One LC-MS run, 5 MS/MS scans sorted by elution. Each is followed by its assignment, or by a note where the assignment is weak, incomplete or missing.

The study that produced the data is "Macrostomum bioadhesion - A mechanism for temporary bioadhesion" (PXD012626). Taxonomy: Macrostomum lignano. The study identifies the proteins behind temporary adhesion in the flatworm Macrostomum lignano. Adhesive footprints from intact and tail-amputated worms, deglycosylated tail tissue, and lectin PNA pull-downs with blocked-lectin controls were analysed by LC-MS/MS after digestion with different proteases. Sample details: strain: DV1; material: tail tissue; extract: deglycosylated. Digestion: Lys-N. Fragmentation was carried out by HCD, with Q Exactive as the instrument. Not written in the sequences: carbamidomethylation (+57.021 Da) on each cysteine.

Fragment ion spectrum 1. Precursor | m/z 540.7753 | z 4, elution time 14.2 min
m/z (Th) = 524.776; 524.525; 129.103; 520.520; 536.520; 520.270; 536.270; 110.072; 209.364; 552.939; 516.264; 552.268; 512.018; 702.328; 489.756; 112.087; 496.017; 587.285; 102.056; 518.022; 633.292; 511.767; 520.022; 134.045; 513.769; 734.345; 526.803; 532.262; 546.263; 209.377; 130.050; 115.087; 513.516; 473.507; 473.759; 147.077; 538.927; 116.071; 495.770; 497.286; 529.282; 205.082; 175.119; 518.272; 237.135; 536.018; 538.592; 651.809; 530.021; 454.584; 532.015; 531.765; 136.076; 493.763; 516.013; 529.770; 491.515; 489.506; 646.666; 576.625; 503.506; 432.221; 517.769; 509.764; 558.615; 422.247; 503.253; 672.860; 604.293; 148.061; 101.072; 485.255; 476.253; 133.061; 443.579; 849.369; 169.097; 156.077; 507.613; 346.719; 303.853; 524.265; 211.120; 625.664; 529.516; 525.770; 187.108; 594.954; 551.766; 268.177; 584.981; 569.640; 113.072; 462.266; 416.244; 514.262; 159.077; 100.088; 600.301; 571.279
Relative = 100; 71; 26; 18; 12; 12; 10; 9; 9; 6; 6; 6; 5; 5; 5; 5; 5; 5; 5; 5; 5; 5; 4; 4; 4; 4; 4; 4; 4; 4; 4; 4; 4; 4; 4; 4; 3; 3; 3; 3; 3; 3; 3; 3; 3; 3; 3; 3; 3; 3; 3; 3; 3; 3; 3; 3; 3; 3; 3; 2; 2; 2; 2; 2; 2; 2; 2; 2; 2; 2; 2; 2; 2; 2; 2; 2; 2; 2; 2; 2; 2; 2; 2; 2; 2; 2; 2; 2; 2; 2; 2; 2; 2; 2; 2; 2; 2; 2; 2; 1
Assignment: KRAM(+15.99)PRTEAPRDTSNARAD isolated at M+1 (confidence 80%); alternatively KRAMP(+15.99)RTEAPRDTSNARAD isolated at M+1 (confidence 20%)
Assignments under the best match:
| m/z | ion |
|---|---|
| 134.045 | y1 |
| 205.082 | y2 |
| 432.221 | y4 |
| 546.263 | y5 |
| 633.292 | y6 |
| 734.345 | y7 |
| 849.369 | y8 |
| 551.766 | y10^2 |
| 587.285 | y11^2 |
| 651.809 | y12^2 |
| 702.328 | y13^2 |
| 552.939 | y15^3 |
| 493.763 | b8^2 |
| 529.282 | b9^2 |
| 576.625 | b15^3 |
| 600.301 | b16^3 |
| 268.177 | b2-NH3 |
| 485.255 | b8-NH3^2 |
| 524.525 | precursor-CH4SO^4 |
| 536.018 | precursor-H2O^4 |
| 536.270 | precursor-NH3^4 |
| 102.056 | immonium E |
| 112.087 | immonium R-NH3 |
| 524.776 | precursor-CH4SO^4+i |
| 536.520 | precursor-NH3^4+i |
| 552.268 | y10^2+i |

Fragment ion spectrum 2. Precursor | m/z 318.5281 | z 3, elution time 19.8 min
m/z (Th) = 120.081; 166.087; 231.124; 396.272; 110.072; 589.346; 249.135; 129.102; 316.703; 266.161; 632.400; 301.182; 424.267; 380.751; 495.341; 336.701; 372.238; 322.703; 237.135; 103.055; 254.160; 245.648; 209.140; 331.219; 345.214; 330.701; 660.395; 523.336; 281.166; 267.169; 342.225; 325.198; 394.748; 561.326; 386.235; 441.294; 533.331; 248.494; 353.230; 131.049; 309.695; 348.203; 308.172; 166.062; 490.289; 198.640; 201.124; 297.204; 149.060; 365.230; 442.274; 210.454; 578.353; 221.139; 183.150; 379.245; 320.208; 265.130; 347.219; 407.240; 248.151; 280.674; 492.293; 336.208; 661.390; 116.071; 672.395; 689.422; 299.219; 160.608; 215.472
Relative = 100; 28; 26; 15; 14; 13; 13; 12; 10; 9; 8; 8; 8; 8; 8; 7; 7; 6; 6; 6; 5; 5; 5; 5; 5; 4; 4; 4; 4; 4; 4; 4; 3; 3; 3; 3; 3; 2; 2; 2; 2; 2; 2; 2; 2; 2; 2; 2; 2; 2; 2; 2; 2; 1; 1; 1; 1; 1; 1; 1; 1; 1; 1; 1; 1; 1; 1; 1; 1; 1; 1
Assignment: KHVPRAVF (confidence 99%)
Mass error: +1.9 ppm
Intensity explained: 57%
Bond coverage: 6 of 7
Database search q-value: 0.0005
Cleavage: one end was not made by the enzyme
Order taken from the database: K1-H2
Assignments:
| m/z | ion |
|---|---|
| 166.087 | y1 |
| 492.293 | y4 |
| 589.346 | y5 |
| 266.161 | b2 |
| 365.230 | b3 |
| 309.695 | b5^2 |
| 689.422 | b6 |
| 345.214 | b6^2 |
| 394.748 | b7^2 |
| 248.151 | b2-H2O |
| 249.135 | b2-NH3 |
| 347.219 | b3-H2O |
| 348.203 | b3-NH3 |
| 301.182 | b5-NH3^2 |
| 672.395 | b6-NH3 |
| 336.208 | b6-H2O^2 |
| 336.701 | b6-NH3^2 |
| 386.235 | b7-NH3^2 |
| 209.140 | int(HV-CO) |
| 237.135 | int(HV) |
| 254.160 | int(PR) |
| 325.198 | int(PRA) |
| 353.230 | int(VPR) |
| 424.267 | int(VPRA) |
| 490.289 | int(HVPR) |
| 110.072 | immonium H |
| 120.081 | immonium F |

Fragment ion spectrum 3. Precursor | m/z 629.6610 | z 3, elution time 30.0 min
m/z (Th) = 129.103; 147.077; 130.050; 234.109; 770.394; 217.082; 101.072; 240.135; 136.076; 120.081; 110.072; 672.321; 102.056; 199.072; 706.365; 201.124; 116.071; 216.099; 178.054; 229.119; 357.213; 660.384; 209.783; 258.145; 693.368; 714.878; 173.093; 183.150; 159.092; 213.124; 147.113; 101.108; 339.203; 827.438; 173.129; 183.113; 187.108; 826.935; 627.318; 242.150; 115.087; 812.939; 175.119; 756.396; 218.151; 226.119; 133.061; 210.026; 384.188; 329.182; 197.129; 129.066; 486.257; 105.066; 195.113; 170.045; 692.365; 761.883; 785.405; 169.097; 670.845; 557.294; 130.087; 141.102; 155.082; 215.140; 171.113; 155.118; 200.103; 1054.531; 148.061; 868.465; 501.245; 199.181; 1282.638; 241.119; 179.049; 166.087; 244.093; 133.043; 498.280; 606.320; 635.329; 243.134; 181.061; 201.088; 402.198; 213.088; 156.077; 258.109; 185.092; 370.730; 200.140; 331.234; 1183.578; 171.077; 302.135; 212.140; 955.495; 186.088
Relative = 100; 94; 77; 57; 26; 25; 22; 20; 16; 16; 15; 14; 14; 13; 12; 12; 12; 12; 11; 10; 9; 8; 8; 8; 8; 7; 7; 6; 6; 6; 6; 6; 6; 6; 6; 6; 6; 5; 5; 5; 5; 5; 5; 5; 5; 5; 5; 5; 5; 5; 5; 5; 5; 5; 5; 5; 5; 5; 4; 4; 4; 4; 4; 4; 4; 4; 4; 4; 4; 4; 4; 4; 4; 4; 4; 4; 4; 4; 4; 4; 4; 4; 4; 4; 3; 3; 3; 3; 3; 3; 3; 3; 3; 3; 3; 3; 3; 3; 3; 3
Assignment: KEVEADLQEARAAQLSQ isolated at M+1 (confidence 99%)
Intensity explained: 54%
Bond coverage: 12 of 16
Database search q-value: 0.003
Order taken from the database: K1-E2, Q8-R11
Assignments:
| m/z | ion |
|---|---|
| 147.077 | y1 |
| 234.109 | y2 |
| 258.145 | b2 |
| 357.213 | b3 |
| 486.257 | b4 |
| 557.294 | b5 |
| 672.321 | b6 |
| 785.405 | b7 |
| 635.329 | b11^2 |
| 670.845 | b12^2 |
| 706.365 | b13^2 |
| 770.394 | b14^2 |
| 826.935 | b15^2 |
| 129.066 | y1-H2O |
| 130.050 | y1-NH3 |
| 216.099 | y2-H2O |
| 217.082 | y2-NH3 |
| 329.182 | y3-H2O |
| 756.396 | y7-NH3 |
| 827.438 | y8-NH3 |
| 955.495 | y9-H2O |
| 240.135 | b2-H2O |
| 241.119 | b2-NH3 |
| 339.203 | b3-H2O |
| 761.883 | b14-NH3^2 |
| 101.108 | a1 |
| 173.093 | int(EA-CO) |
| 173.129 | int(LS-CO) |
| 183.113 | int(LS-H2O) |
| 200.103 | int(AQ) |
| 201.088 | int(EA) |
| 201.124 | int(LS) |
| 229.119 | int(EV) |
| 242.150 | int(LQ) |
| 258.109 | int(QE) |
| 101.072 | immonium Q |
| 102.056 | immonium E |

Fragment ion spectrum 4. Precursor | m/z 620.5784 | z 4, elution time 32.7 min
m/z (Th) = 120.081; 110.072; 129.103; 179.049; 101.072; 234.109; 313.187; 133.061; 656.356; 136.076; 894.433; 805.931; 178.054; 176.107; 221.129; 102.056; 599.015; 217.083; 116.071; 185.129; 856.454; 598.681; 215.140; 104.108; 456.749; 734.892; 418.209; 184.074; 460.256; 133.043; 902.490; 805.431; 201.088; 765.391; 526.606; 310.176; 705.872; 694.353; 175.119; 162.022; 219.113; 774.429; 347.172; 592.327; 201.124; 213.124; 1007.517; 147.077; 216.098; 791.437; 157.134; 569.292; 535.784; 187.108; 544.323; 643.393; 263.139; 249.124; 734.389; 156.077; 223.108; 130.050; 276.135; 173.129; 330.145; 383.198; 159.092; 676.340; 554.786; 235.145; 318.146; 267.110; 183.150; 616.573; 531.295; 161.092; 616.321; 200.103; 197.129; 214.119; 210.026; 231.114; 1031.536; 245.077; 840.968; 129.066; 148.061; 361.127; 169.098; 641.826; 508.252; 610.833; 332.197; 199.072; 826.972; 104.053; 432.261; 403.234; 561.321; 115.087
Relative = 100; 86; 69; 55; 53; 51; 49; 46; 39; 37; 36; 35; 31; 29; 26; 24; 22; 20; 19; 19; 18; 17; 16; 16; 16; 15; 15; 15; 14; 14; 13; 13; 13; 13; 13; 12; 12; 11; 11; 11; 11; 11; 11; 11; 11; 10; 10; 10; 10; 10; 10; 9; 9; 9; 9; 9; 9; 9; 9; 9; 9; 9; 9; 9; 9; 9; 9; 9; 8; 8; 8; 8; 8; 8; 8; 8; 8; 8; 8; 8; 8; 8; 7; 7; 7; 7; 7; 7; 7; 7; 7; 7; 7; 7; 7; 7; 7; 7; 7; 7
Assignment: LRREIEDSALQHEQMVQQLR (confidence 98%)
Mass error: +3.4 ppm
Intensity explained: 21%
Bond coverage: 10 of 19
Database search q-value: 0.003
Cleavage: one end was not made by the enzyme
Order taken from the database: L1-D7, S8-A9, Q17-L19
Assignments:
| m/z | ion |
|---|---|
| 175.119 | y1 |
| 544.323 | y4 |
| 643.393 | y5 |
| 774.429 | y6 |
| 902.490 | y7 |
| 1031.536 | y8 |
| 456.749 | b7^2 |
| 535.784 | b9^2 |
| 592.327 | b10^2 |
| 656.356 | b11^2 |
| 526.606 | b13^3 |
| 569.292 | b14^3 |
| 616.321 | precursor-NH3^4 |
| 101.072 | immonium Q |
| 102.056 | immonium E |
| 104.053 | immonium M |
| 110.072 | immonium H |
| 616.573 | precursor-NH3^4+i |

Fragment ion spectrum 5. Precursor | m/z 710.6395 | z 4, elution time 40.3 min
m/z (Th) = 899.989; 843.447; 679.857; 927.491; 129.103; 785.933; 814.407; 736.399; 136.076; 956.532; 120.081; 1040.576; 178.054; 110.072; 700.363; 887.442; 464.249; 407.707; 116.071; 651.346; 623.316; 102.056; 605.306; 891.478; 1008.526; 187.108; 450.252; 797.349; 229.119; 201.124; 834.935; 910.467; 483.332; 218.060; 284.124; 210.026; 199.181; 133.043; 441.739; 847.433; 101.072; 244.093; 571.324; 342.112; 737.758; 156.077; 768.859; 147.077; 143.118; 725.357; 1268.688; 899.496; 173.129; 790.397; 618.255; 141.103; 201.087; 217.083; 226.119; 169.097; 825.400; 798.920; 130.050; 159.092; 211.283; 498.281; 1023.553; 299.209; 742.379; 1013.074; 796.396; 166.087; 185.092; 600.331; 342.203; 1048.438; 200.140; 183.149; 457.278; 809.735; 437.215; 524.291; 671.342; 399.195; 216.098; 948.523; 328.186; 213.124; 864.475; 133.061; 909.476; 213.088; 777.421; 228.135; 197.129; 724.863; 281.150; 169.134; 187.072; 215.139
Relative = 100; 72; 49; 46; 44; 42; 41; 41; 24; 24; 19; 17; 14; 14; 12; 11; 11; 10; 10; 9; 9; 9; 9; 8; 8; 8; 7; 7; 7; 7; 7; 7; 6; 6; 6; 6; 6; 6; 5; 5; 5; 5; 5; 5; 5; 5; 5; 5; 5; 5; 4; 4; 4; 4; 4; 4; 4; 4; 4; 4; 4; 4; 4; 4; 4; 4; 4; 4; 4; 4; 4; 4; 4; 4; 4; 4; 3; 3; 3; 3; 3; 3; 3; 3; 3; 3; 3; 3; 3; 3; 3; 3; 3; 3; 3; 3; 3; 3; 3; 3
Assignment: KGIGTNENLIIDVLGHRPSHQRAEIA isolated at M+1 (confidence 99%)
Intensity explained: 65%
Bond coverage: 13 of 25
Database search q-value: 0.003
Order taken from the database: K1-I3, G4-T5, H16-R17, P18-A26
Assignments:
| m/z | ion |
|---|---|
| 1008.526 | y9 |
| 651.346 | y11^2 |
| 679.857 | y12^2 |
| 736.399 | y13^2 |
| 785.933 | y14^2 |
| 524.291 | y14^3 |
| 843.447 | y15^2 |
| 899.989 | y16^2 |
| 600.331 | y16^3 |
| 956.532 | y17^2 |
| 1013.074 | y18^2 |
| 299.209 | b3 |
| 457.278 | b5 |
| 571.324 | b6 |
| 700.363 | b7 |
| 814.407 | b8 |
| 407.707 | b8^2 |
| 927.491 | b9 |
| 464.249 | b9^2 |
| 1040.576 | b10 |
| 1268.688 | b12 |
| 671.342 | y12-NH3^2 |
| 777.421 | y14-NH3^2 |
| 834.935 | y15-NH3^2 |
| 891.478 | y16-NH3^2 |
| 169.097 | b2-NH3 |
| 141.103 | b3-H2O^2 |
| 796.396 | b8-H2O |
| 399.195 | b8-NH3^2 |
| 909.476 | b9-H2O |
| 910.467 | b9-NH3 |
| 1023.553 | b10-NH3 |
| 899.496 | a9 |
| 185.092 | int(PS) |
| 200.140 | int(NL-CO) |
| 201.087 | int(AE) |
| 201.124 | int(ID-CO) |
| 216.098 | int(TN) |
| 228.135 | int(NL) |
| 229.119 | int(ID) |
| 244.093 | int(NE) |
| 328.186 | int(IDV) |
| 342.203 | int(IID) |
| 101.072 | immonium Q |
| 102.056 | immonium E |
| 110.072 | immonium H |